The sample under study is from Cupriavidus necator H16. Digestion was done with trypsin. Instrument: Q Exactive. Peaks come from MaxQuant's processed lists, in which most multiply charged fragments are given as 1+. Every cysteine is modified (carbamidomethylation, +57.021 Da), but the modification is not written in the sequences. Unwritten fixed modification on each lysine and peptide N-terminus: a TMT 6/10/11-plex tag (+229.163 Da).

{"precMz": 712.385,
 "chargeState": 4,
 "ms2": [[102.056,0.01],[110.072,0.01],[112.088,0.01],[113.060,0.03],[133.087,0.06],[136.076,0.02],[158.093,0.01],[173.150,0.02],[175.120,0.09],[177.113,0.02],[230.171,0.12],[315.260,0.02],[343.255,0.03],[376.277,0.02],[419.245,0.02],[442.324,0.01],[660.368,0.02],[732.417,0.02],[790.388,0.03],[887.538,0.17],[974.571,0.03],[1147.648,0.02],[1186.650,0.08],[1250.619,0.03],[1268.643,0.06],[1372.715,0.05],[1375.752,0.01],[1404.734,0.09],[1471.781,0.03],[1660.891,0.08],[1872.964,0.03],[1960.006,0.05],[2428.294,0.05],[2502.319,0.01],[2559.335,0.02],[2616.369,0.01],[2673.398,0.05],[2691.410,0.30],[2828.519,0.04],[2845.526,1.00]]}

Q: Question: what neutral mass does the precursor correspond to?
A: 2845.511 Da [(m/z − 1.00728) × 4].

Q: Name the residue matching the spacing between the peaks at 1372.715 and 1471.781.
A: The spacing comes out at 99.066. That corresponds to valine (V), residue mass 99.068.

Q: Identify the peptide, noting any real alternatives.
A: NAKDSPDGEVVEKGGAGEMLR
Est. probability: 99%

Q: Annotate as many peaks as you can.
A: 102.056 is imm(E); 112.088 is imm(R-NH3); 158.093 is y1-NH3; 175.120 is y1; 230.171 is intact tag; 419.245 is y3; 790.388 is y8; 887.538 is b4; 974.571 is b5; 1147.648 is y9; 1186.650 is b7; 1372.715 is b9; 1375.752 is y11; 1471.781 is b10; 1660.891 is y14; 1872.964 is y16; 1960.006 is y17; 2428.294 is b18; 2559.335 is b19

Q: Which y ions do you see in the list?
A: y1, y3, y8, y9, y11, y14, y16 and y17.